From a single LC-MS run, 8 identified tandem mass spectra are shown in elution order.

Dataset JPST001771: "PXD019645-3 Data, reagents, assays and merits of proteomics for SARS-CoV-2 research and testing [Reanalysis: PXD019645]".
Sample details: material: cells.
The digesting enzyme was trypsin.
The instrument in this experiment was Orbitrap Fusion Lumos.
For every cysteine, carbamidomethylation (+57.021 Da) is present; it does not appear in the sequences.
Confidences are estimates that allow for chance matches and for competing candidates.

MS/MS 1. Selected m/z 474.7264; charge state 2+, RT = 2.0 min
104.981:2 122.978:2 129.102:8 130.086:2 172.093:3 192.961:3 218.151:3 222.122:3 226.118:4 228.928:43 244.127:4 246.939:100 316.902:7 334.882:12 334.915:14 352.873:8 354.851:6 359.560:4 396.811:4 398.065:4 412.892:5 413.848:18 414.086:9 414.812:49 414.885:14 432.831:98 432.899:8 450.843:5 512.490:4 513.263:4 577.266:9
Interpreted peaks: 129.102 is y1-H2O, 130.086 is y1-NH3, 218.151 is y2, 226.118 is b2-H2O, 244.127 is b2, 513.263 is y5-CH4SO, 577.266 is y5
Hits:
* DKQPM(ox)DAK: fairly confident

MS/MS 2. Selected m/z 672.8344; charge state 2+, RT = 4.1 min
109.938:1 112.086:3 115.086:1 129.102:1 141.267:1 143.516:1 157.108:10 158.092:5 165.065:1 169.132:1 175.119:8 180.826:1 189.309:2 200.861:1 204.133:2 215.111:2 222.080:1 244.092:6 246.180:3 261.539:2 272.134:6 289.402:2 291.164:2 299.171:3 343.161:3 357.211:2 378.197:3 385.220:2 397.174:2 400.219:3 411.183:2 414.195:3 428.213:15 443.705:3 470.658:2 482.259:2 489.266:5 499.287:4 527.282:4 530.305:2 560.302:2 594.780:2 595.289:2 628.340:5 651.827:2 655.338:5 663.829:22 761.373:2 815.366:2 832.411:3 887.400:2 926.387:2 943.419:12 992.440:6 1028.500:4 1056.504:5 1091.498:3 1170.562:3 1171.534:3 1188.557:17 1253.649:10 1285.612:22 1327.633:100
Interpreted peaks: 112.086 is imm. R-NH3, 157.108 is y1-H2O, 158.092 is y1-NH3, 175.119 is y1, 215.111 is y2-NH3, 272.134 is y3-NH3, 299.171 is int AGLG, 385.220 is y4-NH3, 443.705 is b8^2, 530.305 is y6, 594.780 is y12^2, 655.338 is b6, 663.829 is prec-H2O^2, 761.373 is y8, 815.366 is b7, 832.411 is y9, 926.387 is b9-NH3, 943.419 is b9, 992.440 is y10, 1056.504 is b10, 1091.498 is y11, 1170.562 is b12, 1171.534 is y12-NH3, 1188.557 is y12
Hits:
* RPVCAACAGLGGR: confident

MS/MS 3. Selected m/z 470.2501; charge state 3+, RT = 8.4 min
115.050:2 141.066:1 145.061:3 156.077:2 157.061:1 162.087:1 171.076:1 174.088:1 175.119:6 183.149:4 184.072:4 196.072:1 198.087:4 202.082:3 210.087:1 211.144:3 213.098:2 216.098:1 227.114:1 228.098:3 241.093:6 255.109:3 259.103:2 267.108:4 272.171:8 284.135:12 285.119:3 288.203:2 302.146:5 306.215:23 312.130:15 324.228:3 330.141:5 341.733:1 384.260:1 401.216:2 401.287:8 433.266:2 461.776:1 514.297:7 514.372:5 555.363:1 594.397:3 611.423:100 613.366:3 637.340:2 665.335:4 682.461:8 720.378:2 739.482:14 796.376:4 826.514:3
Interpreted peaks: 145.061 is b2, 174.088 is a3, 175.119 is y1, 184.072 is b3-H2O, 202.082 is b3, 272.171 is y2, 401.216 is y3, 514.297 is y4, 613.366 is y5, 637.340 is a8, 665.335 is b8, 796.376 is b9
Hits:
* GSGVHGGLMVLEPR: fairly confident
Probable co-eluting peptide: GGSGAPILLR, 2+, precursor 470.78. Ions: 115.050 is b2, 259.103 is b4, 288.203 is y2, 330.141 is b5, 401.287 is y3, 514.372 is y4, 611.423 is y5, 682.461 is y6, 739.482 is y7, 826.514 is y8

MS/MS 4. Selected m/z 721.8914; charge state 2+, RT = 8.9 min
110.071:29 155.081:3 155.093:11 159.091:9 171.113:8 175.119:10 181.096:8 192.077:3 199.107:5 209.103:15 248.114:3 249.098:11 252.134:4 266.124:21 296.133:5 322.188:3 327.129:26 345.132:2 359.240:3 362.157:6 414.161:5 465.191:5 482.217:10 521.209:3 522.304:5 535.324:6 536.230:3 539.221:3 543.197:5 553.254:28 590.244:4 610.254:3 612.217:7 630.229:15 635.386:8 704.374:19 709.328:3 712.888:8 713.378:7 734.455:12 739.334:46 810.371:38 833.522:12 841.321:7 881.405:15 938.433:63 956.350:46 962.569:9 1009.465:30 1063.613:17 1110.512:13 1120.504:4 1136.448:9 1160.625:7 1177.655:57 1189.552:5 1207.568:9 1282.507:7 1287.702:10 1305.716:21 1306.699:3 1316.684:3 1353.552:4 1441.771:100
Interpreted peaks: 110.071 is imm. H, 175.119 is y1, 248.114 is b2-H2O, 249.098 is b2-NH3, 266.124 is b2, 359.240 is y3, 362.157 is b3-H2O, 522.304 is y4, 610.254 is b5, 635.386 is y5, 709.328 is b6, 712.888 is prec-H2O^2, 713.378 is prec-NH3^2, 734.455 is y6, 833.522 is y7, 962.569 is y8, 1063.613 is y9, 1160.625 is y10-NH3, 1177.655 is y10, 1287.702 is y11-H2O, 1305.716 is y11
Hits:
* HQNTEVVLYLAR: confident

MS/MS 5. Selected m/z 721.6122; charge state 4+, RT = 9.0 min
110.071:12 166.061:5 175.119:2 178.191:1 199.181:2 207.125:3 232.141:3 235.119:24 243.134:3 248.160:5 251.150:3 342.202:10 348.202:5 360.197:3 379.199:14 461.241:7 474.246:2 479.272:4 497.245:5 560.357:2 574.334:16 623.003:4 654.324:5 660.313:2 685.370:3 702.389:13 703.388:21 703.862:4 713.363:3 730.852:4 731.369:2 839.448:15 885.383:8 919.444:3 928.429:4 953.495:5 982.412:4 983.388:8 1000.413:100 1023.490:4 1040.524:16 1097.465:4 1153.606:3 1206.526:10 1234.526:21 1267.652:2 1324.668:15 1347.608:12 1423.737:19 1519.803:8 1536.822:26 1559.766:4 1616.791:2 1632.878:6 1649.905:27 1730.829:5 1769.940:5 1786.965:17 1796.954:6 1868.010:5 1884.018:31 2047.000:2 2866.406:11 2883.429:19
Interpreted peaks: 110.071 is imm. H, 175.119 is y1, 207.125 is int PH-CO, 232.141 is y2, 235.119 is int PH, 251.150 is int HL, 348.202 is int PHL, 360.197 is y3, 461.241 is y4, 497.245 is b4, 560.357 is int PHLIV, 574.334 is y5, 654.324 is y12-NH3^2, 685.370 is y6-NH3, 702.389 is y6, 703.862 is y13-NH3^2, 730.852 is b12^2, 839.448 is y7, 885.383 is b7, 953.495 is y8, 982.412 is b8-H2O, 983.388 is b8-NH3, 1000.413 is b8, 1023.490 is y9-NH3, 1040.524 is y9, 1097.465 is b9, 1153.606 is y10, 1206.526 is a10, 1234.526 is b10, 1267.652 is y11, 1324.668 is y12, 1347.608 is b11, 1423.737 is y13, 1519.803 is y14-NH3, 1536.822 is y14, 1559.766 is b13, 1616.791 is b14, 1632.878 is y15-NH3, 1649.905 is y15, 1730.829 is b15, 1769.940 is y16-NH3, 1786.965 is y16, 1884.018 is y17, 2883.429 is prec
Hits:
* RPQDICDDPHLIVGNISNHQLTQGR: confident

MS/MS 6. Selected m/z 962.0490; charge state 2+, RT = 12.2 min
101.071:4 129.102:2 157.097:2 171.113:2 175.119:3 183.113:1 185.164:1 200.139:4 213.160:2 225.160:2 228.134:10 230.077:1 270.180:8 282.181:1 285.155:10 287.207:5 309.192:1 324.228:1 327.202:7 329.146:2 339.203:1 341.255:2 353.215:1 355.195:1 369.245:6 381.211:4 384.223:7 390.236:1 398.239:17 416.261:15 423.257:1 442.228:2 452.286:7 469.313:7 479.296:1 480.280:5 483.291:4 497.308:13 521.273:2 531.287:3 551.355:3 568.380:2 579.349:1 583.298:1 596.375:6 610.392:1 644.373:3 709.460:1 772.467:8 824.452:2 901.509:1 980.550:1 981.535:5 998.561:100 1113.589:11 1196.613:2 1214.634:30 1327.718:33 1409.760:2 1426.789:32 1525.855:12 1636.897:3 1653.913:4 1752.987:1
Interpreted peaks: 101.071 is imm. Q, 129.102 is int GV-CO, 157.097 is int GV, 171.113 is b2, 175.119 is y1, 185.164 is int VI-CO, 200.139 is int VQ-CO, 213.160 is int VI, 228.134 is int VQ, 270.180 is b3, 285.155 is int GVQ, 327.202 is int VQV, 355.195 is int PEK, 381.211 is b4-NH3, 384.223 is int GVQV, 398.239 is b4, 416.261 is y3, 469.313 is a5, 479.296 is b5-H2O, 480.280 is b5-NH3, 497.308 is b5, 531.287 is y4, 568.380 is a6, 579.349 is b6-NH3, 596.375 is b6, 644.373 is y5, 709.460 is b7, 772.467 is y6, 901.509 is y7, 980.550 is y8-H2O, 981.535 is y8-NH3, 998.561 is y8, 1113.589 is y9, 1214.634 is y10, 1327.718 is y11, 1409.760 is y12-NH3, 1426.789 is y12, 1525.855 is y13, 1636.897 is y14-NH3, 1653.913 is y14, 1752.987 is y15
Hits:
* LGVQVVITDPEKLDQIR: confident

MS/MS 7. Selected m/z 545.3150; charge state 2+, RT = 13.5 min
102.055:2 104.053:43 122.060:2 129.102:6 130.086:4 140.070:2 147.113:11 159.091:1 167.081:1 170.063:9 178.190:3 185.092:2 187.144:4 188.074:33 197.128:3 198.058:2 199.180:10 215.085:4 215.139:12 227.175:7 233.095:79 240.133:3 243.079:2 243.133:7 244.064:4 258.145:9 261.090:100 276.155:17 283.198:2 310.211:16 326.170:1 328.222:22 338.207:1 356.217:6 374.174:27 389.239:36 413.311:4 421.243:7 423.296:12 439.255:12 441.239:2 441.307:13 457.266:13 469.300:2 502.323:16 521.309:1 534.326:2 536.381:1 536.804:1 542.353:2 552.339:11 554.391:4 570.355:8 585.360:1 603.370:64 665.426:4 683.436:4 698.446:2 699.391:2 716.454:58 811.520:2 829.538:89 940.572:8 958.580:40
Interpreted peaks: 102.055 is imm. E, 104.053 is imm. M, 129.102 is y1-H2O, 130.086 is y1-NH3, 147.113 is y1, 187.144 is int IT-CO, 197.128 is int IT-H2O, 199.180 is int LI-CO, 215.139 is int IT, 227.175 is int LI, 233.095 is a2, 243.079 is b2-H2O, 243.133 is int EL, 258.145 is y2-H2O, 261.090 is b2, 276.155 is y2, 310.211 is int LIT-H2O, 328.222 is int LIT, 338.207 is int ELI-H2O, 356.217 is int ELI, 374.174 is b3, 389.239 is y3, 441.307 is int LITI, 457.266 is int ELIT, 502.323 is y4, 536.804 is prec-NH3^2, 585.360 is y5-H2O, 603.370 is y5, 698.446 is y6-H2O, 716.454 is y6, 811.520 is y7-H2O, 829.538 is y7, 940.572 is y8-H2O, 958.580 is y8
Hits:
* MELITILEK: confident

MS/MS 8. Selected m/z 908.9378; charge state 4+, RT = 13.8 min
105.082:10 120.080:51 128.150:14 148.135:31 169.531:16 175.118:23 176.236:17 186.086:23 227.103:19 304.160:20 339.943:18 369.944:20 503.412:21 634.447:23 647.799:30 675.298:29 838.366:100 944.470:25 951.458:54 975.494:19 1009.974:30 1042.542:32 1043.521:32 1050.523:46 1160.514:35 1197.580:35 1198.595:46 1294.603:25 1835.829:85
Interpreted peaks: 120.080 is imm. F, 175.118 is y1, 304.160 is y2, 647.799 is b11^2, 675.298 is y5, 838.366 is y6, 951.458 is y7, 1009.974 is b18-NH3^2, 1050.523 is y8, 1160.514 is b21-NH3^2, 1197.580 is y9, 1294.603 is b11, 1835.829 is b16
Hits:
* ECLHDDSRPALPSTQQLSVDSVFVLYNQEER: fairly confident